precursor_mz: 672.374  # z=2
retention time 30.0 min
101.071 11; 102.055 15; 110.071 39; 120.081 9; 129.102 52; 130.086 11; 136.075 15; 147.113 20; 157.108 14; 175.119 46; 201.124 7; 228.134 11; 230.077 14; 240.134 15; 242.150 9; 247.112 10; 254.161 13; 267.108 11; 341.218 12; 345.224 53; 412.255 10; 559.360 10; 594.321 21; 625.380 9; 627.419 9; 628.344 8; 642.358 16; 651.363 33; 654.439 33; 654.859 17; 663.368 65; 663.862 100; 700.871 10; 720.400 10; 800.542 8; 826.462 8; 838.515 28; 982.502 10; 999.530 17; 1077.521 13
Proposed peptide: RRLESELDGLR (90%)
Modifications: none
Matched intensity: 39%
Bonds covered: 3 of 10
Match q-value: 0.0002
From protein: 3-hydroxyanthranilate 3,4-dioxygenase (Haao, Q78JT3)
Protein positions: 107-117
Species: Mus musculus
Neutral mass: 1342.733 Da
Residues the ladder does not order: R2-D8, G9-L10
Assigned peaks: 663.862 is parent-NH3++ | 663.368 is parent-H2O++ | 345.224 is y3 | 175.119 is y1 | 594.321 is y10++ | 102.055 is E immonium | 157.108 is y1-H2O | 982.502 is b8-NH3

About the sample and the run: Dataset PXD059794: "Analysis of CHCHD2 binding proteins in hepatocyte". This one is from Mus musculus. Recorded for this sample: material: primary hepatocytes; genotype: overexpression of human CHCHD2 (adenovirus); extract: co-immunoprecipitation eluate. Digestion enzyme: trypsin. MS/MS acquired on Q Exactive HF.